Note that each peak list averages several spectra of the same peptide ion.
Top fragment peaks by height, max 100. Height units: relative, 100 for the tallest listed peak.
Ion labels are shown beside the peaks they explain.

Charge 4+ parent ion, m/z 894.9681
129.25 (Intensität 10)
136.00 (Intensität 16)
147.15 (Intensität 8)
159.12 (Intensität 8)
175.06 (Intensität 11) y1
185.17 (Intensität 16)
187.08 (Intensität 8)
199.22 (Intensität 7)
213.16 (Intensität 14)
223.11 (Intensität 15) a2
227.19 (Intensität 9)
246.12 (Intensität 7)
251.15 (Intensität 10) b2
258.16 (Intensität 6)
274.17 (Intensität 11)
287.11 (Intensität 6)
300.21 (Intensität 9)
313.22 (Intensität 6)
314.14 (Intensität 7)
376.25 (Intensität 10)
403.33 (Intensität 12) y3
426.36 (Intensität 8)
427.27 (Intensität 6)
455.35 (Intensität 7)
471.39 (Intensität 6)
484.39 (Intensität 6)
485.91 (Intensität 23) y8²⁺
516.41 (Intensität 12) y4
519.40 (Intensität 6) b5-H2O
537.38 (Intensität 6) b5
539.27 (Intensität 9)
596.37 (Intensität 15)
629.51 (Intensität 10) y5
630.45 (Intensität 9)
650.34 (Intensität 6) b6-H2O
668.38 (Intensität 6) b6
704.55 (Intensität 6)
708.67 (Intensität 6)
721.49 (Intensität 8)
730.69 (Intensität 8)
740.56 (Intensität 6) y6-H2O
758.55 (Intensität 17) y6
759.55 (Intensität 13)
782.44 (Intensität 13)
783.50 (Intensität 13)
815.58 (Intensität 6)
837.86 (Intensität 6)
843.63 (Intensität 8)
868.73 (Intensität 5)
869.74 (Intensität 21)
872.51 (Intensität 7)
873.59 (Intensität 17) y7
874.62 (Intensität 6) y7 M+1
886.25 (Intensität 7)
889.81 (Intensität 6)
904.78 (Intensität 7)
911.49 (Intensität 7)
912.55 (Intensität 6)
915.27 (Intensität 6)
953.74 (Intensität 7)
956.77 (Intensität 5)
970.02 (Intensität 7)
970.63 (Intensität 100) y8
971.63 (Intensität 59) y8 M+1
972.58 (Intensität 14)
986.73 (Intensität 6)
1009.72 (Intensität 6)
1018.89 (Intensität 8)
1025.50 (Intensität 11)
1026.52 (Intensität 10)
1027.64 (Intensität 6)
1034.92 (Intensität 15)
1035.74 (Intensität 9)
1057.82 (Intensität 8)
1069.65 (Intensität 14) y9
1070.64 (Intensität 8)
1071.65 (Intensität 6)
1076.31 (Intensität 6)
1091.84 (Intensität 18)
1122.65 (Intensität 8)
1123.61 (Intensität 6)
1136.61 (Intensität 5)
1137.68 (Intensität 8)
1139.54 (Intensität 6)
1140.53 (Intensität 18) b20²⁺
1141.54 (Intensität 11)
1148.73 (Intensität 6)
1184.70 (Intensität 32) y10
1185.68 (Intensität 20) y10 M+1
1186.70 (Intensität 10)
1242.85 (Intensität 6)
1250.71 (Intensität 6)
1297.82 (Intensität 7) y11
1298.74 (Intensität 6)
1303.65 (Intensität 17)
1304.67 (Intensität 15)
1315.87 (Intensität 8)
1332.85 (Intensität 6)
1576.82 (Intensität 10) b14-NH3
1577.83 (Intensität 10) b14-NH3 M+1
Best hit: SYSQAMALETLEIRPDTFILLDVPDELLVER [0.99]
PTMs: none
Formula: C160H258N38O52S
Share of listed intensity explained: 40%
Bond coverage: 13 of 30
From protein: Adenylate kinase, chloroplastic (ADK1, P43188)
Residues: 95-125

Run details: The sample was obtained from Zea mays. These are HCD spectra. Fragments were measured at unit resolution, so match them within 0.5 m/z.